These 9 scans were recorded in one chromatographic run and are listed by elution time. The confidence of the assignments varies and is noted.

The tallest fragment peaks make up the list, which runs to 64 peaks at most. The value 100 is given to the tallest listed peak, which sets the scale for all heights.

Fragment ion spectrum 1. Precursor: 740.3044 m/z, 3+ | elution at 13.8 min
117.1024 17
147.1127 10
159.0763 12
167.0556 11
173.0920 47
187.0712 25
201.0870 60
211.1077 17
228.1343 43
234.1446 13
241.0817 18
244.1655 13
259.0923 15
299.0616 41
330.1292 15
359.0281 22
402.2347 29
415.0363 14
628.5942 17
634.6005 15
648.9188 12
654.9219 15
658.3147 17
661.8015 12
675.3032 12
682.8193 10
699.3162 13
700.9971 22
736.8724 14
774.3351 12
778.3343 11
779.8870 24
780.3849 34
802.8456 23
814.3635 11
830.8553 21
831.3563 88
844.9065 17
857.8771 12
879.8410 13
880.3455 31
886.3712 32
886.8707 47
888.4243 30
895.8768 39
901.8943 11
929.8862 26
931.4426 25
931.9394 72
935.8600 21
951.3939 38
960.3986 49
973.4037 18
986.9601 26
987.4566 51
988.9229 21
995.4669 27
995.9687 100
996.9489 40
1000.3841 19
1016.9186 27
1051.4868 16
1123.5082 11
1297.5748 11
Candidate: ADSSSSEEESSSSEEEEASKK
Est. probability: 90%
Theoretical neutral mass: 2217.8881 Da; Protein's organism: Mus musculus; Residues whose order the peaks leave open: A1-D2, S6-E7, S12-K20
Ions assigned:
- 147.1127: y1
- 159.0763: a2
- 187.0712: b2
- 778.3343: y14++
- 886.3712: y16++
- 886.8707: y16++ 13C
- 929.8862: y17++
- 931.4426: y8-H2O
- 973.4037: y18++
- 1016.9186: y19++
- 1123.5082: y10
- 1297.5748: y12

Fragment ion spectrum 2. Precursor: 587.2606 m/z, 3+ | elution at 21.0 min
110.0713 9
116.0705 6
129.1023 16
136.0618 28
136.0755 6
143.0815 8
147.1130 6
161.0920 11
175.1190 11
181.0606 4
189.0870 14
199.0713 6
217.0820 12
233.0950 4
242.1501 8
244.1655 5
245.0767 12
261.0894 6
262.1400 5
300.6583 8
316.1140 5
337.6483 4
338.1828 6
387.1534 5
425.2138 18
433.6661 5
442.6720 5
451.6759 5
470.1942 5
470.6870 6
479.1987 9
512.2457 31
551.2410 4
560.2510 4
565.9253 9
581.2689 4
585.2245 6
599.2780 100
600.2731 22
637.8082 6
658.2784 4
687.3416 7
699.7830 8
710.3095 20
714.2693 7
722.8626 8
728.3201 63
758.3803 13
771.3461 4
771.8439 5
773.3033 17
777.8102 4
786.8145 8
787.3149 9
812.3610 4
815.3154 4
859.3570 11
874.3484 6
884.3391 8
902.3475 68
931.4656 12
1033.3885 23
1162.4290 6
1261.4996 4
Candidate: M(+15.99)ADFHKEELDEHDK
Est. probability: 60%
Ions assigned:
- 110.0713: immonium H
- 129.1023: y1-H2O
- 147.1130: y1
- 262.1400: y2
- 565.9253: parent-CH4SO+++
- 728.3201: b6-H2O
- 771.3461: y12++
- 771.8439: y12++ 13C
Likely co-fragmented peptide: STSSHGTDEMESSSYR [z=3] - y1 175.1190, b2 189.0870, y2 338.1828, y3 425.2138, y4 512.2457, y5 599.2780, b7 658.2784, b8 773.3033, y7 859.3570, b9 902.3475, b10 1033.3885, b11 1162.4290, y11 1261.4996

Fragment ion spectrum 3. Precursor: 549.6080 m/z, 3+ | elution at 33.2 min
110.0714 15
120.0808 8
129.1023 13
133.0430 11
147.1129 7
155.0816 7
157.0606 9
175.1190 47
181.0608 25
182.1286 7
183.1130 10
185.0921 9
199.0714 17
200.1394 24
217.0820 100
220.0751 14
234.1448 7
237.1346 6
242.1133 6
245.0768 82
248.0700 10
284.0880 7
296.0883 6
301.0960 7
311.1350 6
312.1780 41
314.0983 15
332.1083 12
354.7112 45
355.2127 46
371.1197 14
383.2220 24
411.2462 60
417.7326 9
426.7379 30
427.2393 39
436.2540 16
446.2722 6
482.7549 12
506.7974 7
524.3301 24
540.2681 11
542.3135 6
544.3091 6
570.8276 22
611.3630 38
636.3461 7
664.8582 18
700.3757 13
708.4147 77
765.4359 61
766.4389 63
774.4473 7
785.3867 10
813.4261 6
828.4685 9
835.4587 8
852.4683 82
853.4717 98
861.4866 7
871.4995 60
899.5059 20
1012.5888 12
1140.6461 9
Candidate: C(+57.02)SAGMGALAQRPGGVSK
Est. probability: 90%
Theoretical neutral mass: 1645.8028 Da; Protein's organism: Mus musculus; Residues whose order the peaks leave open: C1-S2, Q10-R11, P12-V15
Ions assigned:
- 129.1023: y1-H2O
- 133.0430: a1
- 147.1129: y1
- 220.0751: a2
- 234.1448: y2
- 248.0700: b2
- 301.0960: b3-H2O
- 506.7974: y10++
- 542.3135: y11++
- 544.3091: y6
- 570.8276: y12++
- 636.3461: y13++
- 664.8582: y14++
- 700.3757: y15++
- 828.4685: y8
- 899.5059: y9
- 1012.5888: y10
- 1140.6461: y12

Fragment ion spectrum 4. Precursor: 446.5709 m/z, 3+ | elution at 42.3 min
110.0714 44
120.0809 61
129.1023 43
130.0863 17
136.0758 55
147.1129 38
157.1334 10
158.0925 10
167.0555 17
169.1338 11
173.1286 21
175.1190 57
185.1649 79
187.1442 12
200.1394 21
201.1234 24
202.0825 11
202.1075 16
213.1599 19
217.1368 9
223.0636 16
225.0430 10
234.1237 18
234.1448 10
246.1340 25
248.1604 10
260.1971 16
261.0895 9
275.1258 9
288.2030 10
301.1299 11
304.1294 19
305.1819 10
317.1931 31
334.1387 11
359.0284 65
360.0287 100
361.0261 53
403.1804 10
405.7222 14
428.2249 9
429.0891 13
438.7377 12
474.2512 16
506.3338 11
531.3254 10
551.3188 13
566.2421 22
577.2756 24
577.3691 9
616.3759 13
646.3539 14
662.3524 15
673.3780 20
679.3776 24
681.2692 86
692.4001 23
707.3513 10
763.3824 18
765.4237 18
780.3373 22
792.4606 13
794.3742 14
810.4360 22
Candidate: NFSIIAHVDHGK
Est. probability: 90%
Theoretical neutral mass: 1336.6888 Da; Protein's organism: Mus musculus; Residues whose order the peaks leave open: N1-I4, H7-G11
Ions assigned:
- 110.0714: immonium H
- 120.0809: immonium F
- 129.1023: y1-H2O
- 130.0863: y1-NH3
- 147.1129: y1
- 234.1237: a2
- 438.7377: y8++
- 646.3539: b6
- 763.3824: y7

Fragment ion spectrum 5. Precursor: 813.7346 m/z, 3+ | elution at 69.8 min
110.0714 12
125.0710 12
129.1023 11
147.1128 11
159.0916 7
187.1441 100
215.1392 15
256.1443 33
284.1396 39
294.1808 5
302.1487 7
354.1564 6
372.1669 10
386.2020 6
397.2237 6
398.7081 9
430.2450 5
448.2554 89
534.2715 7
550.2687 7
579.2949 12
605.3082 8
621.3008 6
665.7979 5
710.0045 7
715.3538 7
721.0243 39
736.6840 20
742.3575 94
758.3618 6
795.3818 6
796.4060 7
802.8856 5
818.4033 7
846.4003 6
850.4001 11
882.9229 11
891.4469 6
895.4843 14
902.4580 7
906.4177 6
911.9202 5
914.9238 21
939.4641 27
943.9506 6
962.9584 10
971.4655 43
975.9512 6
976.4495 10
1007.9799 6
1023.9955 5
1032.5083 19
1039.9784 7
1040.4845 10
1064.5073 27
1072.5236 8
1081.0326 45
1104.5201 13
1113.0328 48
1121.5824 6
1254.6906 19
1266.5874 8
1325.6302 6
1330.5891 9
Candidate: TIPWLENRVPENTM(+15.99)HAMQQK
Est. probability: 60%
Could also be: TIPWLENRVPENTMHAM(+15.99)QQK (40%)
Protein's organism: Mus musculus
Ions assigned, taking the likeliest candidate:
- 110.0714: immonium H
- 129.1023: y1-H2O
- 147.1128: y1
- 159.0916: immonium W
- 187.1441: a2
- 215.1392: b2
- 256.1443: int(PW-CO)
- 284.1396: int(PW)
- 294.1808: b3-H2O
- 386.2020: y3-NH3
- 397.2237: int(IPW)
- 534.2715: y4
- 605.3082: y5
- 665.7979: y11++
- 710.0045: y17+++
- 742.3575: y18+++
- 796.4060: int(PWLENR)
- 818.4033: y14-CH4SO++
- 850.4001: y14++
- 882.9229: y15-CH4SO++
- 906.4177: y15-NH3++
- 914.9238: y15++
- 939.4641: y16-CH4SO++
- 962.9584: y16-NH3++
- 971.4655: y16++
- 1032.5083: y17-CH4SO++
- 1064.5073: y17++
- 1081.0326: y18-CH4SO++
- 1104.5201: y18-NH3++
- 1113.0328: y18++
- 1266.5874: y11-CH4SO
- 1330.5891: y11

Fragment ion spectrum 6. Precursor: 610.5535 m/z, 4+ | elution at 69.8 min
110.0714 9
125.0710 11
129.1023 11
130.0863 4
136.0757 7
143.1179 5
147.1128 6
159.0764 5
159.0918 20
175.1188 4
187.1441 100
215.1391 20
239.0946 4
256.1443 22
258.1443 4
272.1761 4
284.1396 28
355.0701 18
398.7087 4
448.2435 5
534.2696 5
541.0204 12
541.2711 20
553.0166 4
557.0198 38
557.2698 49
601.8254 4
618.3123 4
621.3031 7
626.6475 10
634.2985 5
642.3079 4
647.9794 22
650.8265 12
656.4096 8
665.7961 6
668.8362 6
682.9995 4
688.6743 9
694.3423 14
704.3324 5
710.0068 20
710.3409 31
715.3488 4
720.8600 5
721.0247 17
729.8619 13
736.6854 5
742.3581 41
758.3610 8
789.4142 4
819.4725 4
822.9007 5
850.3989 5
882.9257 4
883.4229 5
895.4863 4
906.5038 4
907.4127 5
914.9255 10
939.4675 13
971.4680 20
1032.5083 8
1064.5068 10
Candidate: TIPWLENRVPENTMHAM(+15.99)QQK
Est. probability: 80%
Could also be: TIPWLENRVPENTM(+15.99)HAMQQK (10%)
Protein's organism: Mus musculus
Ions assigned, taking the likeliest candidate:
- 110.0714: immonium H
- 129.1023: y1-H2O
- 130.0863: y1-NH3
- 147.1128: y1
- 159.0918: immonium W
- 187.1441: a2
- 215.1391: b2
- 258.1443: y2-NH3
- 557.0198: y18++++
- 557.2698: y18++++ 13C
- 621.3031: y5
- 647.9794: y16+++
- 665.7961: y11++
- 710.0068: y17+++
- 710.3409: y17+++ 13C
- 742.3581: y18+++
- 758.3610: y6
- 850.3989: y14++
- 882.9257: y15-CH4SO++
- 883.4229: y15-CH4SO++ 13C
- 914.9255: y15++
- 939.4675: y16-CH4SO++
- 971.4680: y16++
- 1032.5083: y17-CH4SO++
- 1064.5068: y17++

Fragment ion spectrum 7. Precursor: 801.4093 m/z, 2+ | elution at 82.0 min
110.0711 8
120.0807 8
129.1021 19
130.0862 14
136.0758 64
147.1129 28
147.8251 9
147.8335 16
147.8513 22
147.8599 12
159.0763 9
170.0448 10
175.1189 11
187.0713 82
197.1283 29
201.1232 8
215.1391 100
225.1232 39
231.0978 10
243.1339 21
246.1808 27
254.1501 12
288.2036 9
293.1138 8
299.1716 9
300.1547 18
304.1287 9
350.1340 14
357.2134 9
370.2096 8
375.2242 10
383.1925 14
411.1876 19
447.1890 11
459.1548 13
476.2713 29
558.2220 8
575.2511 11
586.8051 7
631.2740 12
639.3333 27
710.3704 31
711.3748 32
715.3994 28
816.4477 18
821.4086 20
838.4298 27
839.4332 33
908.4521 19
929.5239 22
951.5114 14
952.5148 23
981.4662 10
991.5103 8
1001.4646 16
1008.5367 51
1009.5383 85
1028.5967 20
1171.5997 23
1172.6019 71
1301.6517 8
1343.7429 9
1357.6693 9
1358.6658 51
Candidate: (-17.03)-QM(+15.99)TDVVLTPATDALK
Est. probability: 90%
Theoretical neutral mass: 1600.8018 Da; Protein's organism: Mus musculus; Residues whose order the peaks leave open: Q1-M2, T3-V5, P9-L14
Ions assigned:
- 129.1021: y1-H2O
- 130.0862: y1-NH3
- 147.1129: y1
- 715.3994: y7
- 816.4477: y8
- 929.5239: y9
- 991.5103: b10-CH4SO
- 1028.5967: y10
- 1343.7429: y13
Likely co-fragmented peptide: ELGEYGLQAYTEVK [z=2] - b2 243.1339, y2 246.1808, b3 300.1547, y3 375.2242, y4 476.2713, y5 639.3333, y6 710.3704, y7 838.4298, y8 951.5114, y9 1008.5367, y10 1171.5997, y12 1357.6693

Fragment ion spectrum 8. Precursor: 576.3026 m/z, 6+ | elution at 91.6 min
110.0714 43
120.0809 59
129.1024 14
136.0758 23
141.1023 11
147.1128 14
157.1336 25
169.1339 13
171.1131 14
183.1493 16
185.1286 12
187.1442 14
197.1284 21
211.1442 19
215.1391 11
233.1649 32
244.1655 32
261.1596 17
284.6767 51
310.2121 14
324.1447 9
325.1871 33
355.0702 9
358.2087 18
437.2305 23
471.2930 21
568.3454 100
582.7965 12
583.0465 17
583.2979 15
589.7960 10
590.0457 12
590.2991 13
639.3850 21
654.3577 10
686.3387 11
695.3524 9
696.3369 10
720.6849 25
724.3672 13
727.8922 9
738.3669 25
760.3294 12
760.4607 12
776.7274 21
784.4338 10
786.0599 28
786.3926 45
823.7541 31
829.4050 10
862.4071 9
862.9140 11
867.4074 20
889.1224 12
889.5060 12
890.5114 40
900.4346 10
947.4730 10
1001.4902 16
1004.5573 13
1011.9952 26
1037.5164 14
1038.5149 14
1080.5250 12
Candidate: IWHHTFYNELRVAPEEHPTLLTEAPLNPK
Est. probability: 90%
Theoretical neutral mass: 3451.7677 Da; Residues whose order the peaks leave open: I1-H3, H4-E15, P18-E23
Ions assigned:
- 110.0714: immonium H
- 120.0809: immonium F
- 129.1024: y1-H2O
- 136.0758: immonium Y
- 147.1128: y1
- 244.1655: y2
- 284.6767: y5++
- 325.1871: int(PLN)
- 358.2087: y3
- 437.2305: b3
- 471.2930: y4
- 568.3454: y5
- 639.3850: y6
- 720.6849: b17+++
- 947.4730: b15++
- 1011.9952: b16++
- 1080.5250: b17++

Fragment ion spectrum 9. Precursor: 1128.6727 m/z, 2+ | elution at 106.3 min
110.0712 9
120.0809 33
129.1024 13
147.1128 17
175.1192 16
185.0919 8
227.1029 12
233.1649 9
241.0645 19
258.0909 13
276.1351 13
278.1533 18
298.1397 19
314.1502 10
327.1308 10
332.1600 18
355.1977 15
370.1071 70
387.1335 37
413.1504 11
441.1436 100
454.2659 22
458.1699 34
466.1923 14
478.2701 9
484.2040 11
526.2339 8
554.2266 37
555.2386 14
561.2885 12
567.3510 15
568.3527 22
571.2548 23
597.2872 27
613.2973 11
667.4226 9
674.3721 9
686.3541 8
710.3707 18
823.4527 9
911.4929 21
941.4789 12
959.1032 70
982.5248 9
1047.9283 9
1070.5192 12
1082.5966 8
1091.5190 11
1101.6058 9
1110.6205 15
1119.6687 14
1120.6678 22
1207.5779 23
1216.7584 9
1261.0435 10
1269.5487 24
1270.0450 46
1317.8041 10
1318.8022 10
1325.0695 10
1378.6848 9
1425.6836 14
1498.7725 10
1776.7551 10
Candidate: (-17.03)-QLDSGLLLVTGPLVINRVPLR
Est. probability: 85%
Theoretical neutral mass: 2255.3365 Da; Protein's organism: Mus musculus; Residues whose order the peaks leave open: Q1-D3, S4-G5, V9-L20
Ions assigned:
- 175.1192: y1
- 466.1923: b5-H2O
- 484.2040: b5
- 597.2872: b6
- 710.3707: b7
- 823.4527: b8
- 959.1032: y18++
- 1119.6687: parent-H2O++
- 1216.7584: y11-NH3
- 1317.8041: y12-NH3
- 1318.8022: y12-NH3 13C

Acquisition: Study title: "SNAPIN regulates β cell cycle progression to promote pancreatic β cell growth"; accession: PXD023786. In terms of species, the sample is from Mus musculus. Conditions of this sample: strain: Min6; material: pancreatic beta cell line cells; treatment: anti-Flag pull-down; extract: Flag immunoprecipitation eluate. The proteins had been digested by trypsin. The peptide ions were fragmented by HCD; the mass spectrometer was Orbitrap Fusion Lumos.